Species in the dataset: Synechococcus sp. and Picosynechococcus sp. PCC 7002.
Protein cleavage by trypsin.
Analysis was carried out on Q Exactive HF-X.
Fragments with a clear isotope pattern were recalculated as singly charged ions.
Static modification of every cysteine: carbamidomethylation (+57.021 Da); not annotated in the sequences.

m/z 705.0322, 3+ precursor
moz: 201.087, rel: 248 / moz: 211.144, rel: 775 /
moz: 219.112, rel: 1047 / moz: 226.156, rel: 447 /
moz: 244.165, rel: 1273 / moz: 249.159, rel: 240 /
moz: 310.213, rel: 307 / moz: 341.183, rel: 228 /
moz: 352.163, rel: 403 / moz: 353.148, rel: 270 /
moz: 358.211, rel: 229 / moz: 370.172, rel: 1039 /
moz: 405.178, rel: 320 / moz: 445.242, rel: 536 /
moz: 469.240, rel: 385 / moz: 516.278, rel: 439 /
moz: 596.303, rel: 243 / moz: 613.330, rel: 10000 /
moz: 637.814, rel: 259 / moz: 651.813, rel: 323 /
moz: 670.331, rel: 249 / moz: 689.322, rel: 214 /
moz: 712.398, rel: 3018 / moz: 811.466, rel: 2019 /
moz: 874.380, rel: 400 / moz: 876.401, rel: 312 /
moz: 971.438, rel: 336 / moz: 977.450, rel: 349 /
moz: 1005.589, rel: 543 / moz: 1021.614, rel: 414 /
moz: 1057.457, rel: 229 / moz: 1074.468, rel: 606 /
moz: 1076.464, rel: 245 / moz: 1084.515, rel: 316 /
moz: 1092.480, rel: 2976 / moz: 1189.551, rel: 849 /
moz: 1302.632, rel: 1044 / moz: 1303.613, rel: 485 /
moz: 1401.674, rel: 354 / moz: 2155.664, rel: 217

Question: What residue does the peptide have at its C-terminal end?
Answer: Lysine, i.e. K.

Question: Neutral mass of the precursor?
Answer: (m/z − 1.00728) × 3 = 2112.075 Da.

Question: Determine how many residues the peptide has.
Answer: Peptide length = 20 residues.

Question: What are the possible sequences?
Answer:
  AFGEDLKDTDPLVVPASNPK (confidence 99%)

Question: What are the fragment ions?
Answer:
211.144 int PL
219.112 b2
226.156 y2-H2O
244.165 y2
310.213 int PLV
341.183 y3-NH3
358.211 y3
370.172 int PASN
405.178 b4
445.242 y4
516.278 y5
596.303 y6-NH3
613.330 y6
651.813 b12 2+
712.398 y7
811.466 y8
876.401 b8
977.450 b9
1021.614 y10
1074.468 b10-H2O
1092.480 b10
1189.551 b11
1302.632 b12
1401.674 b13

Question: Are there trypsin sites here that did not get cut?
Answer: It contains 1, located after K7.